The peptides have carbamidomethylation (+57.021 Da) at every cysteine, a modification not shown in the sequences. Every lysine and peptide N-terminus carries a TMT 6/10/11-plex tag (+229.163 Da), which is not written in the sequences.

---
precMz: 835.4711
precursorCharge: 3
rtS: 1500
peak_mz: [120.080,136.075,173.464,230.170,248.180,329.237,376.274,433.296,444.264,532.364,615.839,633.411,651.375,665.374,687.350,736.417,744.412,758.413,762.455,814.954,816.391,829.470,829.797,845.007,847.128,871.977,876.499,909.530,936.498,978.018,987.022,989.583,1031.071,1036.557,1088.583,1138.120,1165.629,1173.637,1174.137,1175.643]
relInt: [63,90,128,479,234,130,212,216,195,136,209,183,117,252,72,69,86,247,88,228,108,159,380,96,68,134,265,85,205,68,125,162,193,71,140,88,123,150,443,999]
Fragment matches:
y1: 376.274
y2: 433.296
y3: 532.364
y4: 633.411
y5: 762.455
y6: 876.499
y7: 989.583
y11 2+: 845.007
y12 2+: 909.530
y14 2+: 1031.071
y15 2+: 1088.583
b1: 329.237
b2: 444.264
b4: 687.350
b5: 816.391
b7 2+: 615.839
b8 2+: 665.374
b9 2+: 758.413
b10 2+: 814.954
b11 2+: 871.977
b12 2+: 936.498
b13 2+: 987.022
b14 2+: 1036.557
b13-H2O 2+: 978.018
p-H2O 3+: 829.470
p-NH3 3+: 829.797
intact tag: 230.170
Best match: VDNEEGKVWLNETVGK
Posterior probability: 99%
Formula: C103[13C]12H185N24[15N]3O34 | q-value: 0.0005 | From protein: DUF1749-domain-containing protein (CTHT_0024570, G0S5F0) | Taxon: Chaetomium thermophilum | Observed mass: 2503.391 Da | Residues the ladder does not order: N3-E4, G6-K7

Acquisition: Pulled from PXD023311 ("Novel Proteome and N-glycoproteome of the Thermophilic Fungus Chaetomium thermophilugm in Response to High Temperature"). Taxon: Thermochaetoides thermophila. The sample: strain: CGMCC 3.17990; material: mycelium; medium: CCM medium; time: 3 days growth; temperature: 30, 50 and 55 °C mixed in one TMT set; fraction: 16. For digestion, trypsin was used. Note that the data were acquired on Q Exactive Plus with HCD fragmentation.